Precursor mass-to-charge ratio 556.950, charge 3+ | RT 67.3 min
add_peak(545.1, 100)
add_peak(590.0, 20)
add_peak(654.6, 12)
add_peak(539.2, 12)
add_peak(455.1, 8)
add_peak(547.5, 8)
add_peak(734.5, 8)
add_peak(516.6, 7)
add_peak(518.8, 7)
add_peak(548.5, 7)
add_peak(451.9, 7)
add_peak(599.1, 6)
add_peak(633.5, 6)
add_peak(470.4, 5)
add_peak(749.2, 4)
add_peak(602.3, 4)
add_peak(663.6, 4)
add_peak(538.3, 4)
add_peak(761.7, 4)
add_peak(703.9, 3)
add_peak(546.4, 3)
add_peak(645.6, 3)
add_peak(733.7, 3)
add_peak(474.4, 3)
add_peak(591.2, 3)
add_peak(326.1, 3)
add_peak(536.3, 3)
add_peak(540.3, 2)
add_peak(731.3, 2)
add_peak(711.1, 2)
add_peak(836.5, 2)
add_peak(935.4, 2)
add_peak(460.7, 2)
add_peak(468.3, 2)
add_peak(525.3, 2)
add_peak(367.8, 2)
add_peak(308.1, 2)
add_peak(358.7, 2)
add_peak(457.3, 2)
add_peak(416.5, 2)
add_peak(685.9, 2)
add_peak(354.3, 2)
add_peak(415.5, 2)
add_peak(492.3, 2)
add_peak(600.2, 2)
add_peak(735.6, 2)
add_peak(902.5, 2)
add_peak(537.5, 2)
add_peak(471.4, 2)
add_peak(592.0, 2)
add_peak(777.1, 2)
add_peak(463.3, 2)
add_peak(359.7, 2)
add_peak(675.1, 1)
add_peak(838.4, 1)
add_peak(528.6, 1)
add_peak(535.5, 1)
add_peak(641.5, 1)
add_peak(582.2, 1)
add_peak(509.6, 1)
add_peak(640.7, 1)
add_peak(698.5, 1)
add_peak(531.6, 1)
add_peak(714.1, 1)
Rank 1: ETIEFEGETYPLLK, 0.99
Chemical formula: C77H117N15O26
Calculated mass: 1667.8294 Da
Cleavages seen: 6 of 13
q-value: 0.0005
Protein match: Large ribosomal subunit protein bL31B (rpmE2, Q8A733)
Protein's organism: Bacteroides thetaiotaomicron
Measured neutral mass: 1667.828 Da
Order taken from the database: E1-I3, E6-E8, P11-K14
Fragment matches: y4 = 470.4 | y5 = 633.5 | y6 = 734.5 | y9 2+ = 525.3 | y10 2+ = 599.1 | y11 2+ = 663.6 | b8 = 935.4 | b8 2+ = 468.3 | b9 2+ = 518.8 | y10-H2O 2+ = 590.0 | y11-H2O 2+ = 654.6 | y4 13C = 471.4 | y6 13C = 735.6

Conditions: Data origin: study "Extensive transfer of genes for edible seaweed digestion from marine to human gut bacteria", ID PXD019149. Sample from Bacteroides thetaiotaomicron. Recorded for this sample: strain: 3731. Digested with trypsin. Fragmentation: CID; instrument: LTQ Orbitrap Classic. Fragments were measured at unit resolution, so match them within 0.5 m/z.